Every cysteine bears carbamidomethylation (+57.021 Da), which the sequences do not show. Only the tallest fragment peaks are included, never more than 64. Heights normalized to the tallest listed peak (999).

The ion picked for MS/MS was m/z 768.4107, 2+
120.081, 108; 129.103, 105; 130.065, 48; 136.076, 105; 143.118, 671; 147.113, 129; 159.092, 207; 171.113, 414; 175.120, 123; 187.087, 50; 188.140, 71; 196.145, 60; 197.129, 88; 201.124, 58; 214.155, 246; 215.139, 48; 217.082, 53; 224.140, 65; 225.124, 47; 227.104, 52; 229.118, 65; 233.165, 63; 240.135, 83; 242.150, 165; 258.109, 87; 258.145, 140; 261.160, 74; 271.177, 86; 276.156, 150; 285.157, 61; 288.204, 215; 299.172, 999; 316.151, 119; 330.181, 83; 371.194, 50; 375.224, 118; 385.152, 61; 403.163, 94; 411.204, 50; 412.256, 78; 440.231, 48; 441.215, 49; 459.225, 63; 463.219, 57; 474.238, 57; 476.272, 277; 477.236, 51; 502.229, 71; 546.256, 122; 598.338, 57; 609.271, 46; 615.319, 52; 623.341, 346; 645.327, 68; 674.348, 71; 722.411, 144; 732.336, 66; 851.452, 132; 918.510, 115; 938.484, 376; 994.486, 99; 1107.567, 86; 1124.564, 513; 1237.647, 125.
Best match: GIQIWSEVFTVEK [99%]
Modified residues: none
Chemical formula: C72H110N16O21
Theoretical neutral mass: 1534.8031 Da
Precursor mass error: +2.4 ppm
Share of listed intensity explained: 72%
Protein match: Atlastin-3 (ATL3, Q6DD88)
Taxon: Homo sapiens
Marked peaks:
  147.113 y1
  276.156 y2
  375.224 y3
  476.272 y4
  623.341 y5
  722.411 y6
  851.452 y7
  938.484 y8
  1124.564 y9
  1237.647 y10
  171.113 b2
  299.172 b3
  412.256 b4
  598.338 b5
  129.103 y1-H2O
  258.145 y2-H2O
  674.348 y11-H2O²⁺
  143.118 a2
  271.177 a3
  201.124 internal TV
  214.155 internal IQ-CO
  217.082 internal SE
  229.118 internal EV
  242.150 internal IQ
  316.151 internal SEV
  385.152 internal WSE-H2O
  403.163 internal WSE
  463.219 internal SEVF
  477.236 internal EVFT
  502.229 internal WSEV
  120.081 F immonium
  159.092 W immonium

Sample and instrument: Source organism: Homo sapiens. The sample: clinical group: histologically normal; time: adult; material: monocytes; extract: basic reversed-phase peptide fractionation; method: basic reversed-phase fractionation, LTQ Orbitrap Elite; fraction: 02. Which fragmentation method? HCD.